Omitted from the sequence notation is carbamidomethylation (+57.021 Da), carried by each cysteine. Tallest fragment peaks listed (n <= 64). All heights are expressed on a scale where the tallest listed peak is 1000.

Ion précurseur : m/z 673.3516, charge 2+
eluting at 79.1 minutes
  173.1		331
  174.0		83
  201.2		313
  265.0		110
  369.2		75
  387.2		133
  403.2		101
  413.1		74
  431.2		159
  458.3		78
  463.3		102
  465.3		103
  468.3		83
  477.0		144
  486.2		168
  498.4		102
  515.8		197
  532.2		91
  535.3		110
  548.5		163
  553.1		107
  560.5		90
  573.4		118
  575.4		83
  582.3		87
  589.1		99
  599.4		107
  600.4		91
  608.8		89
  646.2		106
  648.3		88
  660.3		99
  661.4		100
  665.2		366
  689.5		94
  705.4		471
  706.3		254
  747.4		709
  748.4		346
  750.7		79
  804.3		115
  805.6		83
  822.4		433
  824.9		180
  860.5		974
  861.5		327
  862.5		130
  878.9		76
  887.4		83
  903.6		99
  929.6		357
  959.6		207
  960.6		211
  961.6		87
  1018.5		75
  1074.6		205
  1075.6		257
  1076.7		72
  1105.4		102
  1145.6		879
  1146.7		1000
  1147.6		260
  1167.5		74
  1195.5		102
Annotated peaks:
- 532.2: y4+
- 660.3: y5+
- 747.4: y6+
- 860.5: y7+
- 959.6: y8+
- 1074.6: y9+
- 1145.6: y10+
- 573.4: y10++
- 201.2: b2+
- 387.2: b4+
- 486.2: b5+
- 599.4: b6+
- 929.6: b9+
- 369.2: b4-H2O+
- 468.3: b5-H2O+
- 173.1: a2+
- 458.3: a5+
- 748.4: y6+ isotope
- 861.5: y7+ isotope
ID: TVADVLSQDELR
Confidence: very strong, 99%
Other contenders: -
Modified residues: none; Elemental formula: C56H96N16O22; Mass error: +0.1 ppm; Cleavages seen: 8 of 11; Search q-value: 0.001; Peptide ends: one end was not made by the enzyme; Order taken from the database: T1-V2, E10-R12

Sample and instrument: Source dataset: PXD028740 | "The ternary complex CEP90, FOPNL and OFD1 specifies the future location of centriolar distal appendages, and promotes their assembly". The analysed material came from Homo sapiens. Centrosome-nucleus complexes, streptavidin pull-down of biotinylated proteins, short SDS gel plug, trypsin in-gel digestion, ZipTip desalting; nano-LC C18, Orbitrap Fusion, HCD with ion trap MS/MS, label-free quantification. Sample details: strain: HEK293 Flp-In T-REx; material: centrosome-nucleus complexes; extract: streptavidin pull-down (BioID). Protease for the digest: trypsin. MS2 spectra: CID, acquired on Orbitrap Fusion. Fragment masses are of low resolution, good to about 0.5 m/z.